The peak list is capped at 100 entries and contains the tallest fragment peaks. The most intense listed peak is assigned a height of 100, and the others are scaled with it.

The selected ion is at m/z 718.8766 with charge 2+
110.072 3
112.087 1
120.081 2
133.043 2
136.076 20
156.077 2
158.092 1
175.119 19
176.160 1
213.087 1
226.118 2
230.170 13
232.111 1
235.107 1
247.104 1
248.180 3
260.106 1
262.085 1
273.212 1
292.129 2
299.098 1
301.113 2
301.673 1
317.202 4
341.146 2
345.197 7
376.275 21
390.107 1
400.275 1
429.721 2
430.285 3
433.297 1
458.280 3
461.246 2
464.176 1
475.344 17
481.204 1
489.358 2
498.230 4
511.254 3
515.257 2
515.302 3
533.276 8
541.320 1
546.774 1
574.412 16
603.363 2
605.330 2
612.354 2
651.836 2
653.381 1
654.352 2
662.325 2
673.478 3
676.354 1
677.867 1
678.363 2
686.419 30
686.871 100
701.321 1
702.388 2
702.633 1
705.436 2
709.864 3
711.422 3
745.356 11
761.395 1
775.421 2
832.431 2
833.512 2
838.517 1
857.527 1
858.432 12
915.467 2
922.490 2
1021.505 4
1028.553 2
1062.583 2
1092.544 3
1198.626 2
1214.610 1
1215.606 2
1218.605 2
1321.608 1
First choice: [TMT6plex]-DLM[Oxidation]AVFPQDR
Confidence: 99%
Modified residues: a TMT 6/10/11-plex tag on the N-terminus and oxidation on M3; Molecular formula: C60[13C]4H102N15[15N]O19S; Calculated monoisotopic mass: 1435.7332 Da; Precursor error: +3.8 ppm; Bond coverage: 7 of 9; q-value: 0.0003
Peak identities:
R-NH3 immonium: 112.087
F immonium: 120.081
y1-NH3: 158.092
y1: 175.119
whole tag: 230.170
a1: 317.202
b1: 345.197
a2: 430.285
b2: 458.280
y4-NH3: 498.230
y4: 515.257
b3-CH4SO: 541.320
y9++: 546.774
b4-CH4SO: 612.354
y5: 662.325
b4: 676.354
precursor-CH4SO++: 686.871
precursor-H2O++: 709.864
b5-CH4SO: 711.422
y6: 761.395
b5: 775.421
y7: 832.431
y8-CH4SO: 915.467
b6: 922.490
y9-CH4SO: 1028.553
y9: 1092.544
b9-CH4SO: 1198.626
Another precursor seems to contribute: [TMT6plex]-TSDPDIYAGGDC[Carbamidomethyl]VVVK[TMT6plex], charge 3, m/z 718.71; its peaks: y1 376.275, y2 475.344, b3 533.276, y3 574.412, y4 673.478, b5 745.356, y5 833.512, b7 1021.505, y8 1062.583, b11 1321.608

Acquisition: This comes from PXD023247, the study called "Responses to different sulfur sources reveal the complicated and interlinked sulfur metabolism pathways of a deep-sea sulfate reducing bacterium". Organism: Oceanidesulfovibrio marinus. Peptides were generated by digestion with trypsin. The spectra come from Q Exactive Plus, and fragmentation was by HCD.